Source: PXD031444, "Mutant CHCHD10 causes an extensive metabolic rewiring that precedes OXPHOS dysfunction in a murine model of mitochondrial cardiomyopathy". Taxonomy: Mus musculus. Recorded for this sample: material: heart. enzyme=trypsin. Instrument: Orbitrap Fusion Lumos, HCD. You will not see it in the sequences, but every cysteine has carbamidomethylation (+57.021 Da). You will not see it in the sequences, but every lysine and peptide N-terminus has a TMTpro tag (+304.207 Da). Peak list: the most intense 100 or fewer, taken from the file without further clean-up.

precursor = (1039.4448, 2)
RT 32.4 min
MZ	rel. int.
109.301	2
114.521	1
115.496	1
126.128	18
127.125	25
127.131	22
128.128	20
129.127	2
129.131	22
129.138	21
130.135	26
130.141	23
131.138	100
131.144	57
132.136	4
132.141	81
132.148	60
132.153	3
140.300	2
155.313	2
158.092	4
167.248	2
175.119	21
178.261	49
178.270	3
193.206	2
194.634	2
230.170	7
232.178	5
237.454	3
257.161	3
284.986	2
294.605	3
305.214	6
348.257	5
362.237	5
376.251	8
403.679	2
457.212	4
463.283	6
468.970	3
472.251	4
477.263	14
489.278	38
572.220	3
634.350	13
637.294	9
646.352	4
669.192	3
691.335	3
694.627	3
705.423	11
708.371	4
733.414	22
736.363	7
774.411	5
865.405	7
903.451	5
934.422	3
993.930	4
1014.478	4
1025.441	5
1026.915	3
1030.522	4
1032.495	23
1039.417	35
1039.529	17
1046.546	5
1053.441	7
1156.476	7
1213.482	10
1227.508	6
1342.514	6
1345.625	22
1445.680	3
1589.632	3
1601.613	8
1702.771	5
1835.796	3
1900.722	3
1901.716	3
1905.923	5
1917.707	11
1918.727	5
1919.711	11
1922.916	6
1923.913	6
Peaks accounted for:
- y1 +R, 175.119
- y4 +NTV, 489.278
- y6 +SD, 691.335
- y9 +MAC, 1053.441
- y10 +C, 1213.482
- y11 +E, 1342.514
- y13 +CV, 1601.613
- b1 +G, 362.237
- b2 +D, 477.263
- b3 +C, 637.294
- b4 +V, 736.363
- b5 +E, 865.405
- b6 +C, 1025.441
- b7 +M, 1156.476
- b8 +A, 1227.508
- y1-NH3, 158.092
- y2-NH3, 257.161
- y4-NH3, 472.251
- a4, 708.371
- cleaved tag, 305.214
- reporter ion, 126.128
- reporter ion, 127.125
- reporter ion, 127.131
- reporter ion, 128.128
- reporter ion, 129.127
- reporter ion, 129.131
- reporter ion, 129.138
- reporter ion, 130.135
- reporter ion, 130.141
- reporter ion, 131.138
- reporter ion, 131.144
- reporter ion, 132.136
- reporter ion, 132.141
- reporter ion, 132.148
- reporter ion, 132.153
Putative IDs:
- GDCVECMACSDNTVR (near certain, 99%)
Modifications: only the fixed ones
Formula: C73[13C]7H133N23[15N]2O31S4
Bonds covered: 11 of 14
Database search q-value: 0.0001
Source protein: Mannose-6-phosphate isomerase (Mpi, Q924M7)
Species: Mus musculus
Observed mass: 2076.875 Da
Residues whose order the peaks leave open: S10-D11, N12-V14